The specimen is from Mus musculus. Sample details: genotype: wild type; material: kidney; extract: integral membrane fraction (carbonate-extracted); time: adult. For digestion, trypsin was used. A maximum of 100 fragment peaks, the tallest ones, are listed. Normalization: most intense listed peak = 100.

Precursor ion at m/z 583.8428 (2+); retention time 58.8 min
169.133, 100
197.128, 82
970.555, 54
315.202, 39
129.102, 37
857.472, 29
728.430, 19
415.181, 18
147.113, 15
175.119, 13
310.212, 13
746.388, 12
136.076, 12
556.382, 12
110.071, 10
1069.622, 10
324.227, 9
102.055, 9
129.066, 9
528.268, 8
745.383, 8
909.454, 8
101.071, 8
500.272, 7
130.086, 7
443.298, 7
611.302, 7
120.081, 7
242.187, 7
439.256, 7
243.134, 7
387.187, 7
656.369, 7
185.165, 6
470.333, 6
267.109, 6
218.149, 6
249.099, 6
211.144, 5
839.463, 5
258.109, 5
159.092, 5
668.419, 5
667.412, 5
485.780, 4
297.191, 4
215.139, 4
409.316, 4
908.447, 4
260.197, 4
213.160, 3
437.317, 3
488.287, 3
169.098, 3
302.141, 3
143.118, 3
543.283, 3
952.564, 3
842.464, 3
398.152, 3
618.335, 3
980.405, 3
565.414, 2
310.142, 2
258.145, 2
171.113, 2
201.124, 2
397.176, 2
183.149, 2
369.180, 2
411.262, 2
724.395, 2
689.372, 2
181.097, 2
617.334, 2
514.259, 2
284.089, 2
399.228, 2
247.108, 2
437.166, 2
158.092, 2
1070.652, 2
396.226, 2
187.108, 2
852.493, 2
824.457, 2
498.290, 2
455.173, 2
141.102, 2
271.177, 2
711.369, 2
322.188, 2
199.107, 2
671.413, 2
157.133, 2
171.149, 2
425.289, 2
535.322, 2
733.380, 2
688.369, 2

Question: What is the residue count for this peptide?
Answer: Peptide length = 11 residues.

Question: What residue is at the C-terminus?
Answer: Lysine [K].

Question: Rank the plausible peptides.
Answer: PVIEGDLKPAK
Chance of being right: 0.99

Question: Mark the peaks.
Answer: a2 169.133, b2 197.128, y9 970.555, y3 315.202, y1-H2O 129.102, y8 857.472, y7 728.430, IEGD internal 415.181, y1 147.113, b3 310.212, y5 556.382, y10 1069.622, Imm-E 102.055, y1-NH3 130.086, y4 443.298, b6 611.302, LK internal 242.187, b4 439.256, IE internal 243.134, VI-CO internal 185.165, y2 218.149, y8-H2O 839.463, y9(2+) 485.780, y3-H2O 297.191, IE-CO internal 215.139, VI internal 213.160, PA internal 169.098, y2-NH3 201.124, a4 411.262, b7 724.395, PA-CO internal 141.102, y6 671.413, y4-H2O 425.289, y10(2+) 535.322

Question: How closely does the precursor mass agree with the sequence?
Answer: Expected m/z 583.8426; deviation +0.3 ppm.

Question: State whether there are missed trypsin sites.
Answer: No.

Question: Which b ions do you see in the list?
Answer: b2, b3, b4, b6 and b7.